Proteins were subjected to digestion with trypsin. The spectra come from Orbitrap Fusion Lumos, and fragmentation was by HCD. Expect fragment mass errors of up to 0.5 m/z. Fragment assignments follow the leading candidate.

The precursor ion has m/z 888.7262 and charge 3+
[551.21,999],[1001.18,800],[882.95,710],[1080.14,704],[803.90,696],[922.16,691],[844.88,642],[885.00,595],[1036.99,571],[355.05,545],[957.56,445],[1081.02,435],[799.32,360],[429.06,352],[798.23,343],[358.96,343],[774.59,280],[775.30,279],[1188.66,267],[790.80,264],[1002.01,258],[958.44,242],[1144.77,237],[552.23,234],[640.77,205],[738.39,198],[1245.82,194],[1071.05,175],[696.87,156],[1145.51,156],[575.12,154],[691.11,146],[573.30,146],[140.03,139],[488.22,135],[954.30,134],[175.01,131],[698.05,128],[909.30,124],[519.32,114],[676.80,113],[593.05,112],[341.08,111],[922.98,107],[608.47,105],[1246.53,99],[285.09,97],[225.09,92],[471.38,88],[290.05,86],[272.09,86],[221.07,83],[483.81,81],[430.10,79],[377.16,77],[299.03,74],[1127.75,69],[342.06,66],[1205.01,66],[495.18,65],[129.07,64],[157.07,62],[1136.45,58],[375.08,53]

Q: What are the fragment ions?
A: y4 (471.38), y9++ (483.81), y10++ +A (519.32), y18++ (922.16), y19++ +A (957.56), y20++ +S (1001.18), y22++ +SA (1080.14), y23++ +E (1144.77), b3 +SSD (290.05), b4 +S (377.16), b6 +ES (593.05), y22-H2O++ (1071.05), b5-H2O (488.22), b6-H2O (575.12), b2 or y1 (175.01), y2 or b3-H2O (272.09), b10 or y8 (909.30), y25++ or b26++ (1245.82), precursor-H2O+++ (882.95)

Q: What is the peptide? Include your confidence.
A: {"SSDSESASASSSGSERDAGPEPDKAPR": "secure, 99%"}

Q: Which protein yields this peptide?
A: Diacylglycerol kinase zeta (Dgkz, Q80UP3), residues 12 to 38.

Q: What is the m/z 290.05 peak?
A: The signal at m/z 290.05 is annotated b3: the first 3 residues (SSD), charge 1+.